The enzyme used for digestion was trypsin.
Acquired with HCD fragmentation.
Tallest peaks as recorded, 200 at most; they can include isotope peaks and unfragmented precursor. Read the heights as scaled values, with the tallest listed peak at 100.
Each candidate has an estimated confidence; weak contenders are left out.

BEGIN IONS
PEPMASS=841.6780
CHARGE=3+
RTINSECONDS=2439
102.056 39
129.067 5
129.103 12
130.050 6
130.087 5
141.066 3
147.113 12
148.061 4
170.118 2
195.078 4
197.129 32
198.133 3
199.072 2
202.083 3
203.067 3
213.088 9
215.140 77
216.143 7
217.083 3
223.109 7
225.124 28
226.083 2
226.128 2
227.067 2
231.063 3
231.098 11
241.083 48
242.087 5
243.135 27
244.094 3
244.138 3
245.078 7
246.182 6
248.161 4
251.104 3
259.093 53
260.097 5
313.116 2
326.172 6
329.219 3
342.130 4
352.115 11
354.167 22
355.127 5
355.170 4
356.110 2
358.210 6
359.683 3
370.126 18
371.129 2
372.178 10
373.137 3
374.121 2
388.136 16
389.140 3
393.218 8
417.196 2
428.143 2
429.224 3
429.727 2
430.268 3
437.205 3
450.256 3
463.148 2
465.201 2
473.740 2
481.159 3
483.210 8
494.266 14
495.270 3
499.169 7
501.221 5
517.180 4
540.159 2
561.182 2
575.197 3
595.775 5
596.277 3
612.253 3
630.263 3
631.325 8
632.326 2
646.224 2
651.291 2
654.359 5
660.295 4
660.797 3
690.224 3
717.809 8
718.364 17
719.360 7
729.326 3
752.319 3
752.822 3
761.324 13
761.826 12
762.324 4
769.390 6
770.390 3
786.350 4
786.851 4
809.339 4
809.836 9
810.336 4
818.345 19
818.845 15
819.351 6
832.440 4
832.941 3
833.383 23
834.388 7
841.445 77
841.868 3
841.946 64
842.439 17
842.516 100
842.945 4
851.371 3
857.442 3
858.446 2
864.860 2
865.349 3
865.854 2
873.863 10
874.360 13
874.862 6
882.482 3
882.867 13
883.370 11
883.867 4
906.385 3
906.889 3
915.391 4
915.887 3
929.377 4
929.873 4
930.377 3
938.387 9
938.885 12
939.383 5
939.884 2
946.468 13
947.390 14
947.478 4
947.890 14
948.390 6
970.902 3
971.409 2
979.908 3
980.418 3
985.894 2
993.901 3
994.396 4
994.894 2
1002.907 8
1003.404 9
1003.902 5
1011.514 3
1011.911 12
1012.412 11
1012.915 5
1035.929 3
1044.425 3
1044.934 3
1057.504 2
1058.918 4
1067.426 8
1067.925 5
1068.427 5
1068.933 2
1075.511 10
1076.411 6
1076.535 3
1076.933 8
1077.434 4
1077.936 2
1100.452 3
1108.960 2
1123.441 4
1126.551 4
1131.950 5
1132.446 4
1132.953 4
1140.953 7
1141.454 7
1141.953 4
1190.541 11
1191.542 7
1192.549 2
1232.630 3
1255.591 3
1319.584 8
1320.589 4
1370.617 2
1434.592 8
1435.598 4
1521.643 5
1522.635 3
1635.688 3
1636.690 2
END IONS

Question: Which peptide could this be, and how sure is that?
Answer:
1. ELEEEEENSDEDELDSHTM[Oxidation]VK (almost certain, 99%)

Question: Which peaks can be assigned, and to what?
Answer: 215.140 = a2 | 259.093 = int EE | 241.083 = int EE-H2O | 102.056 = a1 | 225.124 = b2-H2O | 243.135 = b2 | 833.383 = y7 | 354.167 = b3-H2O | 818.345 = y14^2 | 370.126 = int EEE-H2O | 718.364 = y6 | 388.136 = int EEE | 818.845 = y14^2 13C | 947.390 = y16^2 | 494.266 = y4 | 947.890 = y16^2 13C | 882.867 = y15^2 | 761.324 = y13^2 | 946.468 = y8 | 874.360 = y15-NH3^2 | 129.103 = y1-H2O | 147.113 = y1 | 761.826 = y13^2 13C | 1011.911 = y17^2 | 938.885 = y16-NH3^2 | 883.370 = y15^2 13C | 1190.541 = y10 | 1012.412 = y17^2 13C | 231.098 = int EE-CO | 372.178 = b3 | 1075.511 = y9 | 873.863 = y15-H2O^2 | 809.836 = y14-NH3^2 | 1003.404 = y17-H2O^2 13C | 938.387 = y16-H2O^2 | 717.809 = y12^2 | 483.210 = b4-H2O | 1002.907 = y17-H2O^2 | 1067.426 = y18-H2O^2 | 393.218 = y3 | 1319.584 = y11 | 631.325 = y5 | 1140.953 = y19^2 | 245.078 = int DE | 1191.542 = y10 13C | 834.388 = y7 13C | 216.143 = a2 13C | 1141.454 = y19^2 13C | 948.390 = y16^2 13C2 | 819.351 = y14^2 13C2 | 769.390 = y7-CH4SO | 246.182 = y2 | 874.862 = y15-NH3^2 13C | 1131.950 = y19-H2O^2 | 654.359 = y6-CH4SO | 939.383 = y16-NH3^2 13C | 1012.915 = y17^2 13C2 | 1521.643 = y13 | 1067.925 = y18-H2O^2 13C | 130.087 = y1-NH3 | 501.221 = b4 | 242.087 = int EE-H2O 13C | 1003.902 = y17-H2O^2 13C2 | 260.097 = int EE 13C | 595.775 = y10^2 | 355.127 = int EEN-H2O | 1068.427 = y18-H2O^2 13C2 | 883.867 = y15^2 13C2 | 915.391 = y16-CH4SO^2 | 1132.953 = y19-H2O^2 13C2 | 810.336 = y14-NH3^2 13C | 660.295 = y11^2 | 1132.446 = y19-H2O^2 13C | 947.478 = y8 13C | 809.339 = y14-H2O^2 | 786.350 = y14-CH4SO^2 | 1320.589 = y11 13C | 762.324 = y13^2 13C2 | 517.180 = int EEEE | 355.170 = b3-H2O 13C | 786.851 = y14-CH4SO^2 13C | 1141.953 = y19^2 13C2 | 612.253 = b5-H2O | 979.908 = y17-CH4SO^2 | 1635.688 = y14 | 1522.635 = y13 13C | 660.797 = y11^2 13C | 217.083 = int DE-CO | 752.319 = y13-H2O^2 | 1255.591 = y11-CH4SO | 202.083 = int NS | 915.887 = y16-CH4SO^2 13C | 329.219 = y3-CH4SO | 203.067 = int SD | 630.263 = b5 | 1011.514 = y9-CH4SO | 244.138 = b2 13C | 729.326 = y13-CH4SO^2 | 495.270 = y4 13C | 430.268 = y4-CH4SO | 244.094 = int EN | 596.277 = y10^2 13C | 980.418 = y17-CH4SO^2 13C | 389.140 = int EEE 13C | 373.137 = int EEN | 359.683 = y6^2 | 752.822 = y13-H2O^2 13C | 770.390 = y7-CH4SO 13C | 374.121 = int EDE | 632.326 = y5 13C | 1636.690 = y14 13C | 1370.617 = y12-CH4SO | 417.196 = y7^2 | 1068.933 = y18-H2O^2 13C3 | 1057.504 = y9-H2O | 939.884 = y16-NH3^2 13C2 | 226.128 = b2-H2O 13C | 371.129 = int EEE-H2O 13C | 226.083 = int EN-H2O | 356.110 = int EDE-H2O | 1108.960 = y19-CH4SO^2 | 651.291 = y11-H2O^2 | 1192.549 = y10 13C2 | 227.067 = int DE-H2O | 473.740 = y8^2

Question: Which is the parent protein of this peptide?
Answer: Serine/threonine-protein kinase 3 (STK3, Q13188), residues 308 to 328.